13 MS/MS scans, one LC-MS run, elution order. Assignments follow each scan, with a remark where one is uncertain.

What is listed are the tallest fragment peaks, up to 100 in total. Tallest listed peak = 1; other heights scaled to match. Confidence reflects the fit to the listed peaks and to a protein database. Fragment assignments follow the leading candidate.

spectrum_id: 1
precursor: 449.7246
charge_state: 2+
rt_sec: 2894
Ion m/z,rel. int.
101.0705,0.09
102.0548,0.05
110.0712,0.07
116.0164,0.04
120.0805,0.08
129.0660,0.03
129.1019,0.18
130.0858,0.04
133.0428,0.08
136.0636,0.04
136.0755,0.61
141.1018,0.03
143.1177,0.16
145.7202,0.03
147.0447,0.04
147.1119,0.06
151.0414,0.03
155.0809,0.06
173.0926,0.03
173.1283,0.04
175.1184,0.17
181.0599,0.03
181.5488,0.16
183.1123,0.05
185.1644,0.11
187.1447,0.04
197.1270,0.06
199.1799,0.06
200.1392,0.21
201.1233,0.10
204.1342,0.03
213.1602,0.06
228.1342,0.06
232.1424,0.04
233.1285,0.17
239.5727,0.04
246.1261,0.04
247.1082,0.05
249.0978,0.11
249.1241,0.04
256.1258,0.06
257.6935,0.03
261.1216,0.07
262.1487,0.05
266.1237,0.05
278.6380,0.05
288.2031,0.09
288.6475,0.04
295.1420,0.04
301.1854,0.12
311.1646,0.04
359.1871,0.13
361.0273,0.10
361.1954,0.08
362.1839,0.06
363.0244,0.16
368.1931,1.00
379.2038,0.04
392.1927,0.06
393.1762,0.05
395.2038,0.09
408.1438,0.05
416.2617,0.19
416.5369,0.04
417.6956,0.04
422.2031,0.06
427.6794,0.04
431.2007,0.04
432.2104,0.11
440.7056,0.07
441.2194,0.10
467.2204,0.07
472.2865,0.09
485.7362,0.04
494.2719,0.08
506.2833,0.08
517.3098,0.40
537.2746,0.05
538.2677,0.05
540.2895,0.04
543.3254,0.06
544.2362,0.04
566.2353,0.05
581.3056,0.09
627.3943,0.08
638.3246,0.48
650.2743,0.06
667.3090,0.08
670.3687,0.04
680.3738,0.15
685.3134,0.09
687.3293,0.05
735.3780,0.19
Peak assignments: 175.1184: y1+; 232.1424: y2+; 395.2038: y3+; 494.2719: y4+; 581.3056: y5+; 638.3246: y6+; 735.3780: y7+; 368.1931: y7++; 261.1216: b2+; 667.3090: b6+; 359.1871: y7-H2O++; 233.1285: a2+; 136.0755: immonium Y
Best hit: YPGSVYGR [near certain, 99%]
Elemental formula: C41H59N11O12
Precursor neutral mass: 897.435 Da
Stretches of unproven order: none

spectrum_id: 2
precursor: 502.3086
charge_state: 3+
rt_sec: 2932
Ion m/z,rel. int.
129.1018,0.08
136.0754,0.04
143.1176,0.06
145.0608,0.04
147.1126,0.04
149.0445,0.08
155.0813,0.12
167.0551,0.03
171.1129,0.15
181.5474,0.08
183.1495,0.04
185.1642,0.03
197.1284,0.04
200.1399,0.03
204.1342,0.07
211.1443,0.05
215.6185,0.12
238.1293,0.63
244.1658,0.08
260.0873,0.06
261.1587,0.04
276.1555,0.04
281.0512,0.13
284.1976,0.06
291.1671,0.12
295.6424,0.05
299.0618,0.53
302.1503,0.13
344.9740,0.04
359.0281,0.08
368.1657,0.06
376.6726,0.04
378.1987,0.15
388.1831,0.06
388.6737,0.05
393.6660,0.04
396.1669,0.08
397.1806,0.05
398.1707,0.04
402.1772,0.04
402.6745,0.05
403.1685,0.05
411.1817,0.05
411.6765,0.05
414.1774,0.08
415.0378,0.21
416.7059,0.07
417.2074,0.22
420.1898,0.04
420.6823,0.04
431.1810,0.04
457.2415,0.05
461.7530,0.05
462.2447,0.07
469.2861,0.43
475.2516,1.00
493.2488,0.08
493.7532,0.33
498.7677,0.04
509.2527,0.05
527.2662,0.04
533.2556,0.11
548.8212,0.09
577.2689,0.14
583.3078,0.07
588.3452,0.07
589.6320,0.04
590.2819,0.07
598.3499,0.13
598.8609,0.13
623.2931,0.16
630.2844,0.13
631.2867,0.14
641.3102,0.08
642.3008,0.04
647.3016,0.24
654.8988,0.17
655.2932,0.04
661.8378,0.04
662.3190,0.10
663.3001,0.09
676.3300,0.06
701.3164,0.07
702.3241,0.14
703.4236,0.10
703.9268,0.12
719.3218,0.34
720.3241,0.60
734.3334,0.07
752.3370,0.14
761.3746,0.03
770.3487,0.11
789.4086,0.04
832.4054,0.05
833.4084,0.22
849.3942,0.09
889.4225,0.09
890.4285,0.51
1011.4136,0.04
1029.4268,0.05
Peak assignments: 147.1126: y1+; 244.1658: y2+; 548.8212: y9++; 598.3499: y10++; 654.8988: y11++; 703.4236: y12++; 469.2861: y12+++; 197.1284: b2+; 129.1018: y1-H2O+; 703.9268: y12++ iso1
Best hit: VPLVAEK[+57.0215]PLKEPK [long shot, 10%]; alternatively VPLVAEKPLK[+57.0215]EPK [long shot, 10%]; alternatively VPLVAEKPLKE[+57.0215]PK [long shot, 10%]; alternatively VPLVAE[+57.0215]KPLKEPK [long shot, 5%]; alternatively another sequence or form [likely, 65%]
Localization is not certain.
Precursor neutral mass: 1503.904 Da

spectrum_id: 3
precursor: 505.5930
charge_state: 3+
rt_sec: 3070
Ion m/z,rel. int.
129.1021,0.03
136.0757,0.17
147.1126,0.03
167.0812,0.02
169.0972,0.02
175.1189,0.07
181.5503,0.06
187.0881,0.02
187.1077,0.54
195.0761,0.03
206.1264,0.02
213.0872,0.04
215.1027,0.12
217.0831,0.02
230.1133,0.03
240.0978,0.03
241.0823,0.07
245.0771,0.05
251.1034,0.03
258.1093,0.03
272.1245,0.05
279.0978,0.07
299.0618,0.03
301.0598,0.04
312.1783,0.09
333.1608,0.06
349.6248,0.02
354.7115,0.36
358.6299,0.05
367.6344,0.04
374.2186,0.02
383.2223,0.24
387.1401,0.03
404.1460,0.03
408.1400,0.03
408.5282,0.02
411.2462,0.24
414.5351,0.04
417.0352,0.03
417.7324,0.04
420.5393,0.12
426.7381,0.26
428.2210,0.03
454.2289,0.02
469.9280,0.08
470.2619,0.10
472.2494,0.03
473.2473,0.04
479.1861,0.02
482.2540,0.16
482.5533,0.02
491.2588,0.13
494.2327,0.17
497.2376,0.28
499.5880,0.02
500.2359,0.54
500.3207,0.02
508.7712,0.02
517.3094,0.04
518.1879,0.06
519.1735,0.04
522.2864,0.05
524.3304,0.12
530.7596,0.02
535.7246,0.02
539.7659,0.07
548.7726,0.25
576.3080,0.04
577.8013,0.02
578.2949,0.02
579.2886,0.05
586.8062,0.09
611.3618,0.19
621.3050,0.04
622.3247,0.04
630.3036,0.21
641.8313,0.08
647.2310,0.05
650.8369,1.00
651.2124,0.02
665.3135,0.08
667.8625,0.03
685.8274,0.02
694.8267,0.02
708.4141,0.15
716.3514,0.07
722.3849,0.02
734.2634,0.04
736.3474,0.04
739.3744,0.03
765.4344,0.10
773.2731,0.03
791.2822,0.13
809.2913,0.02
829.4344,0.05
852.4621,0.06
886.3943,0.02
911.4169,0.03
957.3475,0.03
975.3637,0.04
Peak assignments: 147.1126: y1+; 579.2886: y4+; 716.3514: y5+; 829.4344: y6+; 522.2864: y8++; 586.8062: y9++; 622.3247: y10++; 650.8369: y11++; 215.1027: b2+; 272.1245: b3+; 129.1021: y1-H2O+; 577.8013: y9-H2O++; 578.2949: y9-NH3++; 641.8313: y11-H2O++; 187.1077: a2+; 499.5880: p-H2O+++; 240.0978: internal GAE-H2O; 258.1093: internal GAE
Best hit: DVGAETLLHSC[+57.0215]K[+57.0215]K [likely, 70%]; alternatively another sequence or form [long shot, 30%]
Precursor neutral mass: 1513.757 Da

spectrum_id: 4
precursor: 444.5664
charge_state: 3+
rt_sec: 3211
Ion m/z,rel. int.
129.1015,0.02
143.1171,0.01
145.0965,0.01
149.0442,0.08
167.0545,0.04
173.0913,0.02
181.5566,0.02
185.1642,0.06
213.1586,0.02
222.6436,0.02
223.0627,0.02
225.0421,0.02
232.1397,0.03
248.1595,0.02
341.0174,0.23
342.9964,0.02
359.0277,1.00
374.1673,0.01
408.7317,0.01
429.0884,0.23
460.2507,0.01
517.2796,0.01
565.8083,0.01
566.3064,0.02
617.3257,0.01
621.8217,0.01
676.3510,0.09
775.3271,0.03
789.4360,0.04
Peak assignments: 248.1595: y2+; 222.6436: y4++; 566.3064: y9++; 775.3271: b6+; 129.1015: y1-H2O+; 621.8217: y10-H2O++; 173.0913: a2+
Best hit: AEDKEW[+15.9949]IPVTK [long shot, 35%]; alternatively another sequence or form [likely, 65%]
Precursor neutral mass: 1330.677 Da

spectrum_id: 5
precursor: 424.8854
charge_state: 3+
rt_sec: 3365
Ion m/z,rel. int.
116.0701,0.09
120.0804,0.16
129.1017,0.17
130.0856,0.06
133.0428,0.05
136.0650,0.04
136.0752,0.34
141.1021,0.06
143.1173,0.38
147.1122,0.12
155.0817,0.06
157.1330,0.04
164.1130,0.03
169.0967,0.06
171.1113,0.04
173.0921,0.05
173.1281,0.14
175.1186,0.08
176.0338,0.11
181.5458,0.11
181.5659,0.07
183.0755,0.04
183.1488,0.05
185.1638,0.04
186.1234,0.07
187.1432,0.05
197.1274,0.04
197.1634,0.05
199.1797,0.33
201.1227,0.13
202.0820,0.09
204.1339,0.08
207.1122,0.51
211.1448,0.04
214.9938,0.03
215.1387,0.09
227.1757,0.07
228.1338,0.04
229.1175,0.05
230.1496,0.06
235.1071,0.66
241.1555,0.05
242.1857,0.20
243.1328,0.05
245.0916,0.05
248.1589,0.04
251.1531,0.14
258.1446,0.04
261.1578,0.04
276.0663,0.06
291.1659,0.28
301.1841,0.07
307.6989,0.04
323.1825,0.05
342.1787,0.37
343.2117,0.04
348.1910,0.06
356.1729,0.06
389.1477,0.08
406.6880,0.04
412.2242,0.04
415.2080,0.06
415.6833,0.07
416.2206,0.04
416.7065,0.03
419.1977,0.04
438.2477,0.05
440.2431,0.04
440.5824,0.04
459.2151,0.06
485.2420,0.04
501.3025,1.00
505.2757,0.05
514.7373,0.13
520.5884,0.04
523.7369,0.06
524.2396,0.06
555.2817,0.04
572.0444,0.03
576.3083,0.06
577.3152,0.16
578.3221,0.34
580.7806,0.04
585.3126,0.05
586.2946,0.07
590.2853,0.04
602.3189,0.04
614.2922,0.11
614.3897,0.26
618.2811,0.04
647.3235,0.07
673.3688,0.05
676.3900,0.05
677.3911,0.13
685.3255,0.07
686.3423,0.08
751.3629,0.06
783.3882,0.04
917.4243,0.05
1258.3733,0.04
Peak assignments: 116.0701: y1+; 301.1841: y2+; 438.2477: y3+; 585.3126: y4+; 917.4243: y7+; 459.2151: y7++; 523.7369: y8++; 227.1757: b2+; 514.7373: y8-H2O++; 199.1797: a2+; 120.0804: immonium F; 133.0428: immonium C(cam); 524.2396: y8++ iso1
Best hit: LLEAC[+57.0215]TFHK[+57.0215]P [long shot, 35%]; alternatively another sequence or form [likely, 65%]
Precursor neutral mass: 1271.634 Da

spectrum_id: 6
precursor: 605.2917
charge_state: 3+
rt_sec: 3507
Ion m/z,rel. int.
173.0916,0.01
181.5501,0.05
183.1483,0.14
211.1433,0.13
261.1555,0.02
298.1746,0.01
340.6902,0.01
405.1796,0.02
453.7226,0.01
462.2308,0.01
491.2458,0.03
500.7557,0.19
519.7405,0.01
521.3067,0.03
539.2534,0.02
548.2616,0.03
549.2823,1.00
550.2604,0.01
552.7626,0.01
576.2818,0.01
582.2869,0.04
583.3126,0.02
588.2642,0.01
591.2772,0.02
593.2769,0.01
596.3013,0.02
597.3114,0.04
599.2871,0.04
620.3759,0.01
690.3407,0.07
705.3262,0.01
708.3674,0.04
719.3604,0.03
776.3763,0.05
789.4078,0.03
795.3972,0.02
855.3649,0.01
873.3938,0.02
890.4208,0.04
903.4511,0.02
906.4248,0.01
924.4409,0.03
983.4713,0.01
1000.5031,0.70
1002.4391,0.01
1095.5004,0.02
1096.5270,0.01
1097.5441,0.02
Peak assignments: 261.1555: y3+; 491.2458: y5+; 719.3604: y7+; 776.3763: y8+; 890.4208: y9+; 173.0916: b2+; 708.3674: b7+; 795.3972: b8+; 924.4409: b9+; 519.7405: b10++; 1095.5004: b11+; 548.2616: b11++; 588.2642: y6-H2O+; 873.3938: y9-NH3+; 1002.4391: y10-NH3+; 906.4248: b9-H2O+; 453.7226: b9-H2O++; 539.2534: b11-H2O++; 599.2871: p-H2O+++
Best hit: TAIHN[+0.9840]GLSENGLDTEGGK [likely, 80%]; alternatively another sequence or form [long shot, 20%]
Precursor neutral mass: 1812.853 Da

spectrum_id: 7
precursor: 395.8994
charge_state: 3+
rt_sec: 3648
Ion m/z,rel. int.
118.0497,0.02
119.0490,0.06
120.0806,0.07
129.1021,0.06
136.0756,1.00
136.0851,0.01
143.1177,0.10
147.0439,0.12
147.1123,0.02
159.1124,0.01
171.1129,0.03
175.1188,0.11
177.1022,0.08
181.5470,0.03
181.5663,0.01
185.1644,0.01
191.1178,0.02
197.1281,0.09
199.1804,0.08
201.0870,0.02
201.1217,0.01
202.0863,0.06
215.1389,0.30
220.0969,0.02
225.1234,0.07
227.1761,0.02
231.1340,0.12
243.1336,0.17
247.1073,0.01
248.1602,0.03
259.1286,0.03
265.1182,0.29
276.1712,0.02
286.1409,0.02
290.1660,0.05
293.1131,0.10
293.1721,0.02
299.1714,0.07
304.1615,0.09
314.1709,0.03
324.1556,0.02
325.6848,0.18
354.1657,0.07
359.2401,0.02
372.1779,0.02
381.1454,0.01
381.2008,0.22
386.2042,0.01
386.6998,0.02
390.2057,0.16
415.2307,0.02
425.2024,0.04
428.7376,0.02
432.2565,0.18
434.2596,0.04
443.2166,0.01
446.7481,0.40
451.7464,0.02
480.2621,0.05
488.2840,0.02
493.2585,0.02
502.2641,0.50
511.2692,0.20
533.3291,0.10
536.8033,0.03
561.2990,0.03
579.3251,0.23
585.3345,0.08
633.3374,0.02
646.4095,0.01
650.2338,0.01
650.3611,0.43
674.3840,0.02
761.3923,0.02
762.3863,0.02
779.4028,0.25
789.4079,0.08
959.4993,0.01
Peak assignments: 147.1123: y1+; 561.2990: y4+; 674.3840: y5+; 789.4079: y6+; 451.7464: y7++; 480.2621: y8++; 536.8033: y9++; 227.1761: b2+; 129.1021: y1-H2O+; 386.2042: y6-H2O++; 386.6998: y6-NH3++; 199.1804: a2+
Best hit: IIGIDINK[+57.0215]DK [long shot, 30%]; alternatively IIGIDINKD[+57.0215]K [long shot, 10%]; alternatively another sequence or form [toss-up, 60%]
Localization is not certain.
Precursor neutral mass: 1184.676 Da

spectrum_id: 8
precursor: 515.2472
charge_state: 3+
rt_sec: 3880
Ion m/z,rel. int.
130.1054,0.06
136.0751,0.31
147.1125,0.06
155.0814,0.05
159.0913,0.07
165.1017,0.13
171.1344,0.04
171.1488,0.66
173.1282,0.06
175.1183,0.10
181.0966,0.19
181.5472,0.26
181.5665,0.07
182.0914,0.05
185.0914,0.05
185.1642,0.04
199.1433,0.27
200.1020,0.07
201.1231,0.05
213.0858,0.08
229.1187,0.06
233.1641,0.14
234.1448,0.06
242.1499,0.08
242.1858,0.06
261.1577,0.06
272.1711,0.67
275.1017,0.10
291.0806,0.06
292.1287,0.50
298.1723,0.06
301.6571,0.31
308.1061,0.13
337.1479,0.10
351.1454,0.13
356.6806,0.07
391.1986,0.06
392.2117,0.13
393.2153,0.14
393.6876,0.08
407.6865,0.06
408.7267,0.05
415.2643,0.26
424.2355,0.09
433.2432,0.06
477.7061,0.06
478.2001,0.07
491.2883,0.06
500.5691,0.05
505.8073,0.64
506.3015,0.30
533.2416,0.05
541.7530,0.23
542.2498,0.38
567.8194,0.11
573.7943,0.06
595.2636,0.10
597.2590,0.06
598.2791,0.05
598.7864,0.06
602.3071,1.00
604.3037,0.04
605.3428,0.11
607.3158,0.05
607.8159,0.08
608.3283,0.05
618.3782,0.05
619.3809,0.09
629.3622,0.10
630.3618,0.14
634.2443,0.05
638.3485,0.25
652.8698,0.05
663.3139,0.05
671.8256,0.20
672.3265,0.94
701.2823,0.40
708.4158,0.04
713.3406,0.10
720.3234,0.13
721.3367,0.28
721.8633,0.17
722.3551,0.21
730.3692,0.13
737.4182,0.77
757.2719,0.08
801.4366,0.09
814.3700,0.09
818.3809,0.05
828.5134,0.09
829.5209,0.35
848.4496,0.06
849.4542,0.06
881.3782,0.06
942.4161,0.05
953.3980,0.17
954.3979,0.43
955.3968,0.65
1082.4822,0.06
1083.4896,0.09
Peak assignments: 175.1183: y1+; 602.3071: y5+; 301.6571: y5++; 730.3692: y6+; 701.2823: b7+; 351.1454: b7++; 814.3700: b8+; 407.6865: b8++; 942.4161: b9+; 713.3406: y6-NH3+
Best hit: GHAAC[+57.0215]FGLQPGC[+57.0215]LR [long shot, 35%]; alternatively another sequence or form [likely, 65%]
Precursor neutral mass: 1542.720 Da

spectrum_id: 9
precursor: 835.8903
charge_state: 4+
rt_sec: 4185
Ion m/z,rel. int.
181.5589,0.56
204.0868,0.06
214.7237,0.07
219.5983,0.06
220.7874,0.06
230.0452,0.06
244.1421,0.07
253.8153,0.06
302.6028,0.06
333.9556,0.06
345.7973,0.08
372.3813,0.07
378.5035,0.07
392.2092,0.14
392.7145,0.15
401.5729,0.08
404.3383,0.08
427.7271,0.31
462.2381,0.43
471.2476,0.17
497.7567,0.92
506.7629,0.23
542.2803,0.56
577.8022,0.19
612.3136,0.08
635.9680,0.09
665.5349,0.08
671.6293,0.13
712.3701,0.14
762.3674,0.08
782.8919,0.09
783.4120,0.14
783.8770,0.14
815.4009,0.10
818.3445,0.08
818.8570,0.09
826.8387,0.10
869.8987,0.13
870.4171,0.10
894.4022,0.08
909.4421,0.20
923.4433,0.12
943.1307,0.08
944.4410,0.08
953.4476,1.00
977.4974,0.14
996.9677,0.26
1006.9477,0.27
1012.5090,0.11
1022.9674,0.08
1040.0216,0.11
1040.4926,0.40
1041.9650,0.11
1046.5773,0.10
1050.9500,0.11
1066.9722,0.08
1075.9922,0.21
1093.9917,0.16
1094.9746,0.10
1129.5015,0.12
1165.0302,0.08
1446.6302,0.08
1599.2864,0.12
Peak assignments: 894.4022: y16++; 1006.9477: y19++; 671.6293: y19+++; 1093.9917: y21++; 1129.5015: y22++; 1165.0302: y23++; 953.4476: y30+++; 712.3701: b8+; 783.4120: b9+; 392.2092: b9++; 427.7271: b10++; 471.2476: b11++; 1012.5090: b12+; 506.7629: b12++; 542.2803: b13++; 577.8022: b14++; 1041.9650: y20-NH3++; 462.2381: b11-H2O++; 497.7567: b12-H2O++; 612.3136: b15-H2O++
Best hit: RPAASSAAAASAAASSPAGGGGEAQELLEH[+15.9949]C[+57.0215]GVC[+57.0215]R [long shot, 25%]; alternatively RPAASSAAAASAAASSP[+15.9949]AGGGGEAQELLEHC[+57.0215]GVC[+57.0215]R [long shot, 5%]; alternatively another sequence or form [likely, 70%]
Localization is not certain.
Precursor neutral mass: 3339.532 Da

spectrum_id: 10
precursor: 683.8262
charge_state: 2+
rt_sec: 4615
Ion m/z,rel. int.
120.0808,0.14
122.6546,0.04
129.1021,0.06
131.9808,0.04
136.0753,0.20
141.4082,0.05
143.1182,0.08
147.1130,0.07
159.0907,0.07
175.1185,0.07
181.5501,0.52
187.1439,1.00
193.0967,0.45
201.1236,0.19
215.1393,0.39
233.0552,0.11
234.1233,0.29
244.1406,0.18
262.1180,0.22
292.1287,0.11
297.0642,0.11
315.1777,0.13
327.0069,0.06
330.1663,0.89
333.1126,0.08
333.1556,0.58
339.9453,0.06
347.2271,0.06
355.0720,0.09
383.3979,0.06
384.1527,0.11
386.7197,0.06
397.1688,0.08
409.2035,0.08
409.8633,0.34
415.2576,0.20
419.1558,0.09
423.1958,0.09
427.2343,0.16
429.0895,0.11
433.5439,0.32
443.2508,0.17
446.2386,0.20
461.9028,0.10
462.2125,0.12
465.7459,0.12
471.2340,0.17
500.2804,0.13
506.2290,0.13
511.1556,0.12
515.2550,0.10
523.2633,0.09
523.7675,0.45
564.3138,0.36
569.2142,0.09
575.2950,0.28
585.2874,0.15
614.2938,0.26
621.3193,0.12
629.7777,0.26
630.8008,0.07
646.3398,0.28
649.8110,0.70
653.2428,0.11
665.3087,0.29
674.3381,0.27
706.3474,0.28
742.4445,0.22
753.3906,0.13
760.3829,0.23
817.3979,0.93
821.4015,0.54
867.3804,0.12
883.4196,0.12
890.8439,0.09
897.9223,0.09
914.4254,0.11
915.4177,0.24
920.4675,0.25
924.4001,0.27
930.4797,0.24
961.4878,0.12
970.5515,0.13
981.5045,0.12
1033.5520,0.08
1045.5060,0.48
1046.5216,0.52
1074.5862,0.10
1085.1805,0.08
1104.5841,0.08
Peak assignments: 175.1185: y1+; 569.2142: y4+; 867.3804: y7+; 924.4001: y8+; 215.1393: b2+; 330.1663: b3+; 443.2508: b4+; 187.1439: a2+; 415.2576: a4+
Best hit: TLDIGNALM[+31.9898]AC[+57.0215]R [likely, 65%]; alternatively another sequence or form [long shot, 35%]
Precursor neutral mass: 1365.638 Da

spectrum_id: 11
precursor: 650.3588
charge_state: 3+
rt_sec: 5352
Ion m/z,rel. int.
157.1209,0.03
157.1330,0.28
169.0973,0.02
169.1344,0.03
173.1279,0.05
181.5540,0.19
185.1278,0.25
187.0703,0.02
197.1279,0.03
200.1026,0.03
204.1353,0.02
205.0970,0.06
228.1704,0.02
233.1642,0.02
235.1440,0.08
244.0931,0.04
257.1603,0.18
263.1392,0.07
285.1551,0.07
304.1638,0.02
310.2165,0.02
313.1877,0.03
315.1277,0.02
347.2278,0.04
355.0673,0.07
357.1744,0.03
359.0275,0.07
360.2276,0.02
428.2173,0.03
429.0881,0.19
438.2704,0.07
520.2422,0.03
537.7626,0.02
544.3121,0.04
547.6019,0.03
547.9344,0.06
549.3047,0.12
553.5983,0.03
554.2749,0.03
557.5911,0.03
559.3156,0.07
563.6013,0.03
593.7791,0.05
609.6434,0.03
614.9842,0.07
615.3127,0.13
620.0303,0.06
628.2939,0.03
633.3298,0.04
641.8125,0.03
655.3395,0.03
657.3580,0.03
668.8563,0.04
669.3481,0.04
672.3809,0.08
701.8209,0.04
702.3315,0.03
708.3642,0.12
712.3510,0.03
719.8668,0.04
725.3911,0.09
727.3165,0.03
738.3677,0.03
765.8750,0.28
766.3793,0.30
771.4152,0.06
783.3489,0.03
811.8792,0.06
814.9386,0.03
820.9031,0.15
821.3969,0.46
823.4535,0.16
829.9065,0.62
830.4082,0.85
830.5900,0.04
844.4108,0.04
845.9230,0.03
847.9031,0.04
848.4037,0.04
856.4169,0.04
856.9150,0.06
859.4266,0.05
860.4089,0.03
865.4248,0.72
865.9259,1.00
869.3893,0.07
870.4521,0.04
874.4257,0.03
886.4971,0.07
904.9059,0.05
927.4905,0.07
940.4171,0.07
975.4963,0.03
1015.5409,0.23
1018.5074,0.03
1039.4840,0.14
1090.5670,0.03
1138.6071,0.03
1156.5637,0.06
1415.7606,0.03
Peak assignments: 204.1353: y1+; 633.3298: y12++; 668.8563: y13++; 725.3911: y14++; 823.4535: y16++; 549.3047: y16+++; 205.0970: b2+; 304.1638: b3+; 257.1603: y2-H2O+; 814.9386: y16-NH3++
Best hit: FGVPVIADGGIQNVGHIAK[+57.0215] [long shot, 20%]; alternatively FGVPVIADGGIQNVGH[+57.0215]IAK [long shot, 10%]; alternatively another sequence or form [likely, 70%]
Localization is not certain.
Precursor neutral mass: 1948.055 Da

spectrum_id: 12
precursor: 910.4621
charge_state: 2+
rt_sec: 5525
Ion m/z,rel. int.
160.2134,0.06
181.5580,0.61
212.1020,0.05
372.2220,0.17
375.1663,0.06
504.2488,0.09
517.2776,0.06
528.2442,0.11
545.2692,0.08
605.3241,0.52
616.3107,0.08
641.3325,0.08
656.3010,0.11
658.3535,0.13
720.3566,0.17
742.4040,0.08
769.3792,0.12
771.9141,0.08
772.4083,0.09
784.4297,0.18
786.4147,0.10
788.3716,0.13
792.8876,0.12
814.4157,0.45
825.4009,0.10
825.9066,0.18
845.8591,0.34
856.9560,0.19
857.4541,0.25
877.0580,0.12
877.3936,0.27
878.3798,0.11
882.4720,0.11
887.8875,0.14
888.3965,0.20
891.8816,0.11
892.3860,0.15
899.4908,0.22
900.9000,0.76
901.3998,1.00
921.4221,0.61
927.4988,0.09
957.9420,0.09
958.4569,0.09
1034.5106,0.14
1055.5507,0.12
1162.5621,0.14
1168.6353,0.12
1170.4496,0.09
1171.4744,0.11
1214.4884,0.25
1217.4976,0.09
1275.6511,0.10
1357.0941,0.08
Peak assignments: 921.4221: y7+; 1034.5106: y8+; 1162.5621: y9+; 1275.6511: y10+; 825.4009: y13++; 545.2692: b5+; 658.3535: b6+; 786.4147: b7+; 899.4908: b8+; 528.2442: b5-NH3+; 641.3325: b6-NH3+; 769.3792: b7-NH3+; 882.4720: b8-NH3+; 517.2776: a5+; 375.1663: internal PNY; 616.3107: internal PNYLQ; 825.9066: y13++ iso1
Best hit: LGPNYLQIP[+15.9949]VNC[+57.0215]PYR [long shot, 20%]; alternatively LGPNYLQIPVNC[+57.0215]P[+15.9949]YR [long shot, 20%]; alternatively another sequence or form [toss-up, 60%]
Localization is not certain.
Precursor neutral mass: 1818.910 Da

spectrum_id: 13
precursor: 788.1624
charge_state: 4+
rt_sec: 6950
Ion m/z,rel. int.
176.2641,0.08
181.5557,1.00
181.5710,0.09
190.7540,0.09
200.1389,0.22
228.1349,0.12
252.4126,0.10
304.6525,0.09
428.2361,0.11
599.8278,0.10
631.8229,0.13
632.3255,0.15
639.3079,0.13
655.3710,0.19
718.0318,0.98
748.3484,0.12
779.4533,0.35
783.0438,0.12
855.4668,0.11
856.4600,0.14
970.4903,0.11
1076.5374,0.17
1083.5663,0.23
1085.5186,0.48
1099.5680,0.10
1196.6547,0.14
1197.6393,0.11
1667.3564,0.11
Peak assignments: 855.4668: y7+; 428.2361: y7++; 970.4903: y8+; 1085.5186: y9+; 228.1349: b2+; 1083.5663: b9+; 1196.6547: b10+; 655.3710: b11++; 200.1389: a2+
Best hit: NIILEEGK[+57.0215]EILVGDVGQTVDDPYTTFVK [long shot, 15%]; alternatively NIILEE[+57.0215]GKEILVGDVGQTVDDPYTTFVK [long shot, 5%]; alternatively NIILEEGKE[+57.0215]ILVGDVGQTVDDPYTTFVK [long shot, 5%]; alternatively NIILE[+57.0215]EGKEILVGDVGQTVDDPYTTFVK [long shot, 5%]; alternatively another sequence or form [likely, 70%]
Localization is not certain.
Precursor neutral mass: 3148.620 Da

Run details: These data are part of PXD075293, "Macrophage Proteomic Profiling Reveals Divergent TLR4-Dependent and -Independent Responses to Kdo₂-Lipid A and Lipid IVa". The sample was obtained from Mus musculus. Immortalized mouse bone-marrow-derived macrophages were stimulated with hexa-acylated Kdo2-lipid A or tetra-acylated lipid IVa extracellularly, by transfection, or by Pam3CSK4 priming followed by transfection (non-canonical inflammasome stimulation), and profiled by label-free proteomics. These runs are a pilot comparing acyloxyacyl hydrolase (AOAH) knockout and wild-type macrophages under double stimulation with Kdo2-lipid A. The sample: strain: immortalized bone-marrow-derived macrophages (iBMDM); material: cells; genotype: wild type; treatment: Pam3CSK4 priming then transfected Kdo2-lipid A (double stimulation); time: 6 h priming then 24 h transfection. Protein digestion was performed with trypsin. Fragmentation by HCD; spectra measured on LTQ Orbitrap Elite.